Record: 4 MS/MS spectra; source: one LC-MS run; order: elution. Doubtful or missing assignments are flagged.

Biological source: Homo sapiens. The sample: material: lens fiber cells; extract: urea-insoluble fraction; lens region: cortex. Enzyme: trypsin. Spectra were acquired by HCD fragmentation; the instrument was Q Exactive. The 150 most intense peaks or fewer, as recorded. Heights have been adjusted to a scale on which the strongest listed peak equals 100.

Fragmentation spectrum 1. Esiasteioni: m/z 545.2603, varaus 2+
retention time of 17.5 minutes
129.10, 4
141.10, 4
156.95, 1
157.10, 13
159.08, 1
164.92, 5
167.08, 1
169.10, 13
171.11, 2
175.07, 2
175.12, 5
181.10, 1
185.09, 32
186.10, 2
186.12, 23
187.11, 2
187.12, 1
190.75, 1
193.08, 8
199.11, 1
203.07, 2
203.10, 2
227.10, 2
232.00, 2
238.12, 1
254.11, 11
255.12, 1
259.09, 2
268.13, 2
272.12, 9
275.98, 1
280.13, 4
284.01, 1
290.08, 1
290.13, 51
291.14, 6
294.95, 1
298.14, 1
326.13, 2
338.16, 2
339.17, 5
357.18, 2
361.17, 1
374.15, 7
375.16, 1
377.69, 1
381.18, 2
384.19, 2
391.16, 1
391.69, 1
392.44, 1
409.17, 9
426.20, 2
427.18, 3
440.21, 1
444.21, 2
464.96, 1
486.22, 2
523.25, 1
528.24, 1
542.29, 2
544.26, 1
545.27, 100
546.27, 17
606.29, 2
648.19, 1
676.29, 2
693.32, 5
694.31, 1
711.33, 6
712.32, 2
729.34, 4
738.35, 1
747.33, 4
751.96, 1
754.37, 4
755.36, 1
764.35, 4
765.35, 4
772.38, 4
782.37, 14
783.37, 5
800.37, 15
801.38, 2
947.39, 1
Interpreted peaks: 193.08 -> y2 +SS | 290.13 -> y3 +P | 361.17 -> y4 +A | 259.09 -> b2 +EE | 444.21 -> b3 +K[Carbamidomethyl] | 729.34 -> b6 +PTS | 800.37 -> b7 +A | 175.07 -> y2-H2O | 272.12 -> y3-H2O | 426.20 -> b3-H2O | 427.18 -> b3-NH3 | 523.25 -> b4-H2O | 711.33 -> b6-H2O | 782.37 -> b7-H2O | 391.69 -> b7-H2O++ | 440.21 -> b8-H2O++ | 772.38 -> a7 | 357.18 -> internal PTSA | 291.14 -> y3 13C | 783.37 -> b7-H2O 13C | 801.38 -> b7 13C
Putative peptide: EEK[Carbamidomethyl]PTSAPSS [0.65] or other [0.35]

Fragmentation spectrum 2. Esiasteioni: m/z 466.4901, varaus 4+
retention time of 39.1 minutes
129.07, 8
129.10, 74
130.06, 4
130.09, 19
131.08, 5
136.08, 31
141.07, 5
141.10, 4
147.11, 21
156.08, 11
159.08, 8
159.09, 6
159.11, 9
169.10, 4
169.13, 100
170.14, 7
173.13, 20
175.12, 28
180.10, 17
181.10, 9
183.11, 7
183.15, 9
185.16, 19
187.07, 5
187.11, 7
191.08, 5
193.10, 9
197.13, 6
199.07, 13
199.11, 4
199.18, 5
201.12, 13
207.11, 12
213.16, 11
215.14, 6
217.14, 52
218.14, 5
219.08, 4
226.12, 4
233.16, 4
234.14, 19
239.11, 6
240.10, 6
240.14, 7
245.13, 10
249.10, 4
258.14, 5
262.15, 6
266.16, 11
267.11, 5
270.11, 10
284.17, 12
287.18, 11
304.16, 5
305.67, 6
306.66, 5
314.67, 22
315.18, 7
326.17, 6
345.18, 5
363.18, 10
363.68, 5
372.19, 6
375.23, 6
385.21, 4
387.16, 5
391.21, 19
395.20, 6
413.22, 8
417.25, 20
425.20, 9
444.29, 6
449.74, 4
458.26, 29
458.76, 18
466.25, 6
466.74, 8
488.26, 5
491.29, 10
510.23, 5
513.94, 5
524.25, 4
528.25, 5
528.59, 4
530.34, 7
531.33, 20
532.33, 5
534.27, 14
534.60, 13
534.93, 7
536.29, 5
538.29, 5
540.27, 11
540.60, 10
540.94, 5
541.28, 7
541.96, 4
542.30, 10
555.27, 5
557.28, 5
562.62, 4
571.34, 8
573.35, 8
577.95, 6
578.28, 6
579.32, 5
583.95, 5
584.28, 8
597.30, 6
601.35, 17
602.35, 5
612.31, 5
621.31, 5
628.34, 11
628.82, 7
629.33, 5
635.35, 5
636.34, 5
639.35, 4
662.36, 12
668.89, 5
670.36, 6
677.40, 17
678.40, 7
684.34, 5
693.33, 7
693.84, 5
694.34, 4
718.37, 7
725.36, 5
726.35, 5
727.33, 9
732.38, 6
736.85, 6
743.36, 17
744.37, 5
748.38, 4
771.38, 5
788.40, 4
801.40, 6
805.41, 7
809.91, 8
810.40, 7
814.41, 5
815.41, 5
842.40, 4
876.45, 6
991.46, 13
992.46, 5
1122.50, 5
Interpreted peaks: 147.11 -> y1 +K | 284.17 -> y2 +H | 413.22 -> y3 +E | 207.11 -> y3++ | 541.28 -> y4 +Q | 181.10 -> y4+++ | 612.31 -> y5 +A | 306.66 -> y5++ | 727.33 -> y6 +D | 809.91 -> y13++ | 540.27 -> y13+++ | 583.95 -> y14+++ +M | 245.13 -> b2 +LM | 748.38 -> b6 | 129.10 -> y1-H2O | 130.09 -> y1-NH3 | 266.16 -> y2-H2O | 395.20 -> y3-H2O | 524.25 -> y4-NH3 | 684.34 -> y11-NH3++ | 801.40 -> y13-NH3++ | 217.14 -> a2 | 218.14 -> a2 13C | 540.60 -> y13+++ 13C | 540.94 -> y13+++ 13C2 | 584.28 -> y14+++ 13C
Putative peptide: LMSFRP[Oxidation]IKM[Oxidation]DAQEHK [0.60] or other [0.40]

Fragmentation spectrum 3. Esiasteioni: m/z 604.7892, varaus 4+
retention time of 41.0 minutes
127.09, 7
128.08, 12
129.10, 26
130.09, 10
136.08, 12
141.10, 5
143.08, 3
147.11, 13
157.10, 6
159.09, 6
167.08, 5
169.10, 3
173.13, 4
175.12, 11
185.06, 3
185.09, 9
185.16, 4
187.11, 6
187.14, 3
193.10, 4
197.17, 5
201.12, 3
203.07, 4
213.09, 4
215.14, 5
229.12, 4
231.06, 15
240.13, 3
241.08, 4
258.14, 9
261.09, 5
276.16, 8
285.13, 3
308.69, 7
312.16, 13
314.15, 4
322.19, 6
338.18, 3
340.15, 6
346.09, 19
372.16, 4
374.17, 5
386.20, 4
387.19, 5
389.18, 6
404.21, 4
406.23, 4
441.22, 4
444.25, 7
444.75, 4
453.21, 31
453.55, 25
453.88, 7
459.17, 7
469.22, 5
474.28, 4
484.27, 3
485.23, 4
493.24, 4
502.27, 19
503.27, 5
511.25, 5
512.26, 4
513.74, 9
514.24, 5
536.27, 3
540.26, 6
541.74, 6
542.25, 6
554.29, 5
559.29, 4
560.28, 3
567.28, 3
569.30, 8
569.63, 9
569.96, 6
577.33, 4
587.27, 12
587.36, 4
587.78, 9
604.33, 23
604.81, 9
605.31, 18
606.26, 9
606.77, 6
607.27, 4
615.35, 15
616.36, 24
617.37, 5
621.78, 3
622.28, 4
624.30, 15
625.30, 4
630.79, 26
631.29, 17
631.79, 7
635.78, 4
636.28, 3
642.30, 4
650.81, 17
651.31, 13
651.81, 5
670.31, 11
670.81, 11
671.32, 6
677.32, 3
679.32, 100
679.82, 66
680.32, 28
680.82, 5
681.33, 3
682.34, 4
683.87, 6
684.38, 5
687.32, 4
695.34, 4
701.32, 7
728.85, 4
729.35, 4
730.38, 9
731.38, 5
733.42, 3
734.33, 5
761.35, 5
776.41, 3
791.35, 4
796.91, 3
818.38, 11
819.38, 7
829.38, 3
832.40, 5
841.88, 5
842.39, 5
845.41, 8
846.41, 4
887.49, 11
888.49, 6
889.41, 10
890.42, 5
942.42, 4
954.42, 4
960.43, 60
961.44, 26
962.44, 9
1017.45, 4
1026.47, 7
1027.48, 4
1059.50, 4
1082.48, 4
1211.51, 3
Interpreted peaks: 147.11 -> y1 +K | 276.16 -> y2 +E | 404.21 -> y3 +Q | 567.28 -> y4 +Y | 624.30 -> y5 +G | 761.35 -> y6 +H | 832.40 -> y7 +A | 1026.47 -> y8 +H[Carbamidomethyl] | 513.74 -> y8++ | 587.27 -> y9++ +F | 630.79 -> y10++ +S | 679.32 -> y11++ +P | 453.21 -> y11+++ | 728.85 -> y12++ +V | 389.18 -> b3 +KME | 502.27 -> b4 +I | 615.35 -> b5 +I | 730.38 -> b6 +D | 845.41 -> b7 +D | 960.43 -> b8 +D | 1059.50 -> b9 +V | 129.10 -> y1-H2O | 130.09 -> y1-NH3 | 258.14 -> y2-H2O | 386.20 -> y3-H2O | 387.19 -> y3-NH3 | 621.78 -> y10-H2O++ | 622.28 -> y10-NH3++ | 670.31 -> y11-H2O++ | 942.42 -> b8-H2O | 687.32 -> b12-NH3++ | 474.28 -> a4 | 587.36 -> a5 | 157.10 -> internal PS-CO | 167.08 -> internal PS-H2O | 185.09 -> internal PS | 201.12 -> internal ID-CO | 203.07 -> internal DD-CO | 229.12 -> internal ID | 231.06 -> internal DD | 261.09 -> internal ME | 312.16 -> internal DVP | 346.09 -> internal DDD | 374.17 -> internal MEI | 459.17 -> internal IDDD | 734.33 -> internal PSFH[Carbamidomethyl]AH | 136.08 -> imm. Y | 453.55 -> y11+++ 13C | 453.88 -> y11+++ 13C2 | 503.27 -> b4 13C | 514.24 -> y8++ 13C | 587.78 -> y9++ 13C | 625.30 -> y5 13C | 631.29 -> y10++ 13C | 631.79 -> y10++ 13C2 | 670.81 -> y11-H2O++ 13C | 671.32 -> y11-H2O++ 13C2 | 679.82 -> y11++ 13C | 680.32 -> y11++ 13C2 | 680.82 -> y11++ 13C3 | 729.35 -> y12++ 13C | 731.38 -> b6 13C | 846.41 -> b7 13C | 961.44 -> b8 13C | 962.44 -> b8 13C2 | 1027.48 -> y8 13C
Putative peptide: KMEIIDDDVPSFH[Carbamidomethyl]AHGYQEK [0.35] or KMEIIDDDVPSFHAH[Carbamidomethyl]GYQEK [0.35] or other [0.30]
These differ only in where the modification sits.

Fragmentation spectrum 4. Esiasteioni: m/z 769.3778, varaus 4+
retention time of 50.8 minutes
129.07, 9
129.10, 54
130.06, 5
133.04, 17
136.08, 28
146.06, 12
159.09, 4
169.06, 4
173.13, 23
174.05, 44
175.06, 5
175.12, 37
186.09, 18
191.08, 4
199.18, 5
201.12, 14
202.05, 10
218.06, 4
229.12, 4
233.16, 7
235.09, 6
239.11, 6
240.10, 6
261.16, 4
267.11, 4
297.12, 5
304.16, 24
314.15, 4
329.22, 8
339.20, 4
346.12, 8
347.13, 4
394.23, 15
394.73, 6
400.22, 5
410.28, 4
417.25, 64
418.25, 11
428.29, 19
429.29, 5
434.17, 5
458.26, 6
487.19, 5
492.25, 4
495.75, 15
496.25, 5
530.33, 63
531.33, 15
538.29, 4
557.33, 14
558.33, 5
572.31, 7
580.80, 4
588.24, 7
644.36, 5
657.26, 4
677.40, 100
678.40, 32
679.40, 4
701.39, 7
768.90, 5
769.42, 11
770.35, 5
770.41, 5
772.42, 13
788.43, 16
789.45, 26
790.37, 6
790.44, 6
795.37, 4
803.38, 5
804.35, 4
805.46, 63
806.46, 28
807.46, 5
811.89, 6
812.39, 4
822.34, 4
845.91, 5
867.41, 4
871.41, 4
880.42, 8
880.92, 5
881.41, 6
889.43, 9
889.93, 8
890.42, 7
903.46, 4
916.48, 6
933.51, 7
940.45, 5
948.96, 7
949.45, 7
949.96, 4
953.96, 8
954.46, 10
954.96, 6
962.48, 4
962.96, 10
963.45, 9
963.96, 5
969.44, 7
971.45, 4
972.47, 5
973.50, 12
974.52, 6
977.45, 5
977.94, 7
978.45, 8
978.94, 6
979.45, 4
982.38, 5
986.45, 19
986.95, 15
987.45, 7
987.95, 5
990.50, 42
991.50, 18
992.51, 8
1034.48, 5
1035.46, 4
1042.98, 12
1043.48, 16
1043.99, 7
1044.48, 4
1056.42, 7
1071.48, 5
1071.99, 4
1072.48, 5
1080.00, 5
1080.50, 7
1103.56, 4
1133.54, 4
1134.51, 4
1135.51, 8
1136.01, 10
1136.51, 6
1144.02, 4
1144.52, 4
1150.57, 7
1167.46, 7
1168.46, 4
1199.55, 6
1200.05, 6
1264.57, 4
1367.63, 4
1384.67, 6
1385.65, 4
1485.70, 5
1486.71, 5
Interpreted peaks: 175.12 -> y1 +R | 304.16 -> y2 +E | 417.25 -> y3 +L | 530.33 -> y4 +I | 677.40 -> y5 +F | 339.20 -> y5++ | 805.46 -> y6 +Q | 933.51 -> y7 +Q | 1150.57 -> y9 +C[Carbamidomethyl]G | 1384.67 -> y11 +SF | 1485.70 -> y12 +T | 811.89 -> y13++ +H | 986.45 -> y16++ +GYE | 201.12 -> b2 +SL | 329.22 -> b3 +K | 428.29 -> b4 +V | 557.33 -> b5 +E | 644.36 -> b6 +S | 701.39 -> b7 +G | 772.42 -> b8 +A | 990.50 -> b9 +W[Dioxidation] | 495.75 -> b9++ | 1103.56 -> b10 +I | 580.80 -> b11++ +G | 795.37 -> b14++ +YEH | 845.91 -> b15++ +T | 889.43 -> b16++ +S | 962.96 -> b17++ +F | 1042.98 -> b18++ +C[Carbamidomethyl] | 1071.48 -> b19++ +G | 1135.51 -> b20++ +Q | 1199.55 -> b21++ +Q | 400.22 -> y3-NH3 | 788.43 -> y6-NH3 | 394.23 -> y6-H2O++ | 916.48 -> y7-NH3 | 458.26 -> y7-H2O++ | 973.50 -> y8-NH3 | 1133.54 -> y9-NH3 | 1367.63 -> y11-NH3 | 803.38 -> y13-NH3++ | 867.41 -> y14-H2O++ | 977.45 -> y16-H2O++ | 977.94 -> y16-NH3++ | 410.28 -> b4-H2O | 972.47 -> b9-H2O | 880.42 -> b16-H2O++ | 953.96 -> b17-H2O++ | 954.46 -> b17-NH3++ | 1034.48 -> b18-NH3++ | 1264.57 -> b22-NH3++ | 173.13 -> a2 | 129.07 -> internal GA | 186.09 -> internal GQ | 218.06 -> internal C[Carbamidomethyl]G | 229.12 -> internal VE | 233.16 -> internal FI-CO | 239.11 -> internal HT | 261.16 -> internal FI | 267.11 -> internal EH | 314.15 -> internal GQQ | 346.12 -> internal C[Carbamidomethyl]GQ | 347.13 -> internal GAW[Dioxidation] | 434.17 -> internal SGAW[Dioxidation] | 487.19 -> internal GYEH | 133.04 -> imm. C(cam) | 136.08 -> imm. Y | 159.09 -> imm. W | 394.73 -> y6-H2O++ 13C | 418.25 -> y3 13C | 429.29 -> b4 13C | 496.25 -> b9++ 13C | 531.33 -> y4 13C | 558.33 -> b5 13C | 678.40 -> y5 13C | 679.40 -> y5 13C2 | 806.46 -> y6 13C | 807.46 -> y6 13C2 | 812.39 -> y13++ 13C | 880.92 -> b16-H2O++ 13C | 889.93 -> b16++ 13C | 954.96 -> b17-NH3++ 13C | 963.45 -> b17++ 13C | 963.96 -> b17++ 13C2 | 978.45 -> y16-NH3++ 13C | 978.94 -> y16-NH3++ 13C2 | 979.45 -> y16-NH3++ 13C3 | 986.95 -> y16++ 13C | 987.45 -> y16++ 13C2 | 987.95 -> y16++ 13C3 | 991.50 -> b9 13C | 992.51 -> b9 13C2 | 1043.48 -> b18++ 13C | 1043.99 -> b18++ 13C2 | 1044.48 -> b18++ 13C3 | 1071.99 -> b19++ 13C | 1072.48 -> b19++ 13C2 | 1136.01 -> b20++ 13C | 1136.51 -> b20++ 13C2 | 1200.05 -> b21++ 13C | 1486.71 -> y12 13C
Putative peptide: SLKVESGAW[Dioxidation]IGYEHTSFC[Carbamidomethyl]GQQFILER [0.90]